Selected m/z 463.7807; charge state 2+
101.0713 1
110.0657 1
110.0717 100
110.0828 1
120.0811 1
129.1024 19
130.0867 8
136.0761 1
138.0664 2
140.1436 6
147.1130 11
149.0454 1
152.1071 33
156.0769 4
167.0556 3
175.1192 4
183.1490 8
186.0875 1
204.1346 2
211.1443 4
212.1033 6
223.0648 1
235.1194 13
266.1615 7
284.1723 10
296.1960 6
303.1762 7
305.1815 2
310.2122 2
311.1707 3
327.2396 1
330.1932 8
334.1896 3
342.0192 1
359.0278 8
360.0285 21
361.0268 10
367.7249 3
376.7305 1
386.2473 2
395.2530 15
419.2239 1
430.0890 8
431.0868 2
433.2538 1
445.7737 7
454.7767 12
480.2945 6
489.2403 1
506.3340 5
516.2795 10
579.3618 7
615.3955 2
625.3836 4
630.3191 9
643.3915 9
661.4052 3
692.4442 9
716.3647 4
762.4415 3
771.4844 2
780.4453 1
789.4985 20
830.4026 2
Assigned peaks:
ion	m/z
imm H	110.07
y1-H2O	129.10
y1-NH3	130.09
y1	147.11
int. PL-CO	183.15
int. PL	211.14
b2	235.12
y2-H2O	266.16
y2	284.17
int. VK[Crotonyl]	296.20
int. PLV	310.21
b3-H2O	330.19
int. K[Crotonyl]H	334.19
y6++	395.25
int. VK[Crotonyl]H	433.25
parent-H2O++	454.78
y3	480.29
int. PLVK[Crotonyl]	506.33
y4	579.36
a5	615.40
b5-H2O	625.38
b5	643.39
y5	692.44
b6-H2O	762.44
b6	780.45
y6	789.50
Leading candidate: HPLVK[Crotonyl]HK
ID confidence: 99%
Could also be: none
PTMs: crotonylation on K5
Elemental formula: C44H71N13O9
Monoisotopic mass: 925.5498 Da
Precursor mass error: -3.2 ppm
Share of listed intensity explained: 62%
Backbone bonds with an ion: 6 of 6
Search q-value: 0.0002
From protein: Uracil phosphoribosyltransferase (upp, P0A8F2)
Stretches of unproven order: none

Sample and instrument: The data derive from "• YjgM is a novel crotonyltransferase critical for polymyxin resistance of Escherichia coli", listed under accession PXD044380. The material is from Escherichia coli. The peptides come from proteins digested with trypsin. Instrument used: Q Exactive. Fragmentation used: HCD.